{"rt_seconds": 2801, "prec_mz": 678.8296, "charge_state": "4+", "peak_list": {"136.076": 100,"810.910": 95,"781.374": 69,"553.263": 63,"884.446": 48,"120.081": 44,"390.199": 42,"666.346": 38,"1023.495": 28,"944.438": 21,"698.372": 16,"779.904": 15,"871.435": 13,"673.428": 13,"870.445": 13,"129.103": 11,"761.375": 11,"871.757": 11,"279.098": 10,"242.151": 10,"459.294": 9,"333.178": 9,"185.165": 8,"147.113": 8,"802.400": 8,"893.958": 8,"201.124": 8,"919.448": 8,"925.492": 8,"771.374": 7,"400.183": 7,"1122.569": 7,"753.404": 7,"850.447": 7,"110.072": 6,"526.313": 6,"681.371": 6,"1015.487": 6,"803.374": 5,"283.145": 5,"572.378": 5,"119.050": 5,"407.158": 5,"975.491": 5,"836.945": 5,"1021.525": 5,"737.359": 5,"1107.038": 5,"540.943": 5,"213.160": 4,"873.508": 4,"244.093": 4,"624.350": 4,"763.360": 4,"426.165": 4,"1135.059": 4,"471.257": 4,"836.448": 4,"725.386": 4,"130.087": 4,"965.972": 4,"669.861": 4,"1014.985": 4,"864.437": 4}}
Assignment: VGDQVTHIRIQNSGDFYDLYGGEK via the M+1 peak (high, 90%)
Formula: C119H179N33O40
Intensity explained: 75%
Bonds covered: 14 of 23
Species: Homo sapiens
Order not fixed by the main ion series: V1-Q4, T6-H7, R9-Q11, S13-D15, G22-E23
Assignments: 110.07: imm H; 120.08: imm F; 129.10: a2; 130.09: y1-NH3; 136.08: imm Y; 147.11: y1; 201.12: int. VT; 242.15: int. IQ; 244.09: int. DQ; 279.10: int. YD; 333.18: y3; 390.20: y4; 400.18: b4; 407.16: int. SGDF; 426.17: int. DFY; 540.94: b15+++; 553.26: y5; 624.35: b11++; 666.35: y6; 681.37: b12++; 737.36: b7; 763.36: y7-H2O; 781.37: y7; 802.40: b15-NH3++; 810.91: b15++; 850.45: b8; 884.45: b16++; 944.44: y8; 965.97: b17++; 1014.99: b18-NH3++; 1015.49: b18-NH3++ isotope; 1023.50: b18++; 1107.04: y19++

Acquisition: Sample species: Homo sapiens. The peptides come from proteins digested with trypsin. Frag. method: HCD.